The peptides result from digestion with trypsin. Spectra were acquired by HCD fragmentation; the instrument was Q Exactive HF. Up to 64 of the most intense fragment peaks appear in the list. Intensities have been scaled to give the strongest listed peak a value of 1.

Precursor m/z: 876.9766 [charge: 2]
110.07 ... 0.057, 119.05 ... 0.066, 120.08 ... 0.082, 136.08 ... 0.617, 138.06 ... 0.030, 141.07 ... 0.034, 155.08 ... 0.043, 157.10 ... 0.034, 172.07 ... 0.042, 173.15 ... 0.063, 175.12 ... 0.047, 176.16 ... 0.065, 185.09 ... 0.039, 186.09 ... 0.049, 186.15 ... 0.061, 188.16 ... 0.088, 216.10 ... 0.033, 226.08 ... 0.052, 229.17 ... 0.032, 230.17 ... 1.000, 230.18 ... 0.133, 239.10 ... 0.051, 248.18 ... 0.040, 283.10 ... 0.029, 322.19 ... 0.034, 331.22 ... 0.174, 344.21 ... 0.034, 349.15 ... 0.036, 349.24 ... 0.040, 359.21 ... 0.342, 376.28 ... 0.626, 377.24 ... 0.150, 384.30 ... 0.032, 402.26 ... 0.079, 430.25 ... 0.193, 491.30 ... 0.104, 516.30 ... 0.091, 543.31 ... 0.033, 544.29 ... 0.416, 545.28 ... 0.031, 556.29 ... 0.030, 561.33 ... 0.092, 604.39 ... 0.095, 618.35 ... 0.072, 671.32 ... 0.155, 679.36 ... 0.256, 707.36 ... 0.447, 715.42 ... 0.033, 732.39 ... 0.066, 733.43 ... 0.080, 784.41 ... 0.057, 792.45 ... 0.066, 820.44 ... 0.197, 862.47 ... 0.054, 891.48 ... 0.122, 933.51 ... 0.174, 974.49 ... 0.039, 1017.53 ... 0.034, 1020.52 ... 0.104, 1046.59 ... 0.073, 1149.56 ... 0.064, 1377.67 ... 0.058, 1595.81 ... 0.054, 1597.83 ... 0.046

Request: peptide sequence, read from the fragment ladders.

The precursor at m/z 876.9766 with charge 2+ has a neutral mass of 1751.939 Da.

The y ladder begins at 19.018 (water plus a proton) and is read from the C-terminus:
y1 376.28: +357.26 = K(+229.16)
y2 491.30: +115.02 = D
y3 604.39: +113.09 = L/I
y4 733.43: +129.04 = E
y5 862.47: +129.04 = E
y6 933.51: +71.04 = A
y7 1046.59: +113.08 = L/I
MH+ - last y ion: 706.36 = a gap, left open

The b series is read from the N-terminus and starts from a proton (1.007):
b1 359.21: +358.20 = E with the terminal +229.16
b2 430.25: +71.04 = A
b3 544.29: +114.04 = N
b4 707.36: +163.07 = Y
b5 820.44: +113.08 = L/I
b6 891.48: +71.04 = A
b7 1020.52: +129.04 = E
b8 1149.56: +129.04 = E
b10 1377.67: +228.11 = a gap, perhaps D + L/I, or E + V, or M + P
Delta mass, final b ion to full peptide (MH+ minus water): 357.27 = K(+229.16)

Result: [TMT6plex]-EANYIAEELDK[TMT6plex], 1751.935 Da (calculated). The masses do not tell L from I, so that choice is not read from the ladders.

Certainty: firm, 99%
Assignments: immonium Y (136.08), int. AN (186.09), tag ion (230.17), a1 (331.22), int. ANY (349.15), b1 (359.21), y1 (376.28), a2 (402.26), b2 (430.25), y2 (491.30), a3 (516.30), b3 (544.29), y3 (604.39), a4 (679.36), b4 (707.36), y4-H2O (715.42), y4 (733.43), a5 (792.45), b5 (820.44), y5 (862.47), b6 (891.48), y6 (933.51), b7 (1020.52), y7 (1046.59), b8 (1149.56), b10 (1377.67)